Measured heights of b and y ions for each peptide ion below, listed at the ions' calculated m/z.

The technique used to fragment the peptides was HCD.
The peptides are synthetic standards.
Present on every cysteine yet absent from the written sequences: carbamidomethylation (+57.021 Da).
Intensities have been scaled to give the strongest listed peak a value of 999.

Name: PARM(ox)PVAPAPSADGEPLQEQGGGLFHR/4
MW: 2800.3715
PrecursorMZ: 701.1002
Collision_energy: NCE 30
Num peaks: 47
169.10 341 b2
175.12 288 y1
236.62 88 b4^2
285.15 55 b5^2
312.18 168 y2
325.20 49 b3
334.68 411 b6^2
343.69 34 y6^2
370.20 566 b7^2
372.20 72 y7^2
418.73 565 b8^2
436.23 52 y8^2
454.24 402 b9^2
459.25 174 y3
472.23 98 b4
500.75 65 y9^2
502.77 43 b10^2
546.29 65 b11^2
564.78 59 y10^2
572.33 63 y4
621.32 28 y11^2
629.35 126 y5
632.31 408 y18^3
639.32 74 b13^2
667.83 71 b14^2
668.35 313 b6
669.85 675 y12^2
686.37 202 y6
688.34 90 y20^3
732.35 225 b15^2
739.39 999 b7
743.39 647 y7
762.88 123 y14^2
780.88 43 b16^2
820.39 123 y15^2
837.42 53 b17^2
855.91 135 y16^2
871.45 297 y8
899.43 176 y17^2
901.45 96 b18^2
907.48 690 b9
947.96 500 y18^2
983.47 93 y19^2
1000.50 320 y9
1032.00 93 y20^2
1128.55 132 y10
1338.69 225 y12

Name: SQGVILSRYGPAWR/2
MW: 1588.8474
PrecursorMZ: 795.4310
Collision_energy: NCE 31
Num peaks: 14
175.12 957 y1
216.10 671 b2
273.12 999 b3
372.19 730 b4
432.24 94 y3
485.27 99 b5
496.76 115 y8^2
529.29 85 y4
531.29 93 b10^2
586.31 286 y5
749.37 472 y6
841.49 161 b8
1229.66 139 b12
1415.74 137 b13

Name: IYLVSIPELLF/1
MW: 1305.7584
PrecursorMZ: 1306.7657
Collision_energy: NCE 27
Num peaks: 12
277.15 211 b2
279.17 16 y2
390.24 252 b3
392.25 35 y3
489.31 119 b4
521.30 9 y4
576.34 165 b5
618.35 999 y5
689.42 111 b6
731.43 78 y6
915.52 28 b8
1028.60 37 b9

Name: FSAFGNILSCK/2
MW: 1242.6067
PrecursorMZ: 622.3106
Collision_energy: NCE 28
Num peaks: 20
147.11 81 y1
235.11 412 b2
306.14 227 b3
307.14 125 y2
394.18 496 y3
453.21 56 b4
469.74 147 y8^2
505.26 94 y9^2
507.26 334 y4
510.23 15 b5
548.78 38 y10^2
620.34 131 y5
624.28 20 b6
734.39 199 y6
737.36 54 b7
791.41 999 y7
850.45 22 b8
938.48 733 y8
1009.51 669 y9
1096.55 322 y10

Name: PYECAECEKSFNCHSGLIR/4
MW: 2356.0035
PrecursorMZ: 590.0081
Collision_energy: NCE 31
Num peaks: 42
175.12 243 y1
261.12 384 b2
288.20 52 y2
341.70 154 y6^2
390.17 174 b3
401.29 42 y3
421.72 113 y7^2
440.23 36 y11^3
458.31 428 y4
478.74 90 y8^2
536.59 141 y13^3
545.34 999 y5
550.20 127 b4
552.27 60 y9^2
579.60 40 y14^3
595.79 400 y10^2
603.28 108 y15^3
604.90 32 b14^3
621.23 121 b5
627.74 20 b10^2
633.91 37 b15^3
652.92 15 b16^3
656.62 501 y16^3
659.84 301 y11^2
682.40 306 y6
699.64 440 y17^3
724.36 159 y12^2
750.28 143 b6
753.99 516 y18^3
758.30 34 b12^2
804.37 362 y13^2
838.31 16 b13^2
842.43 120 y7
868.90 246 y14^2
904.41 375 y15^2
910.31 39 b7
956.47 122 y8
984.43 306 y16^2
1039.35 38 b8
1048.95 44 y17^2
1103.54 61 y9
1190.57 125 y10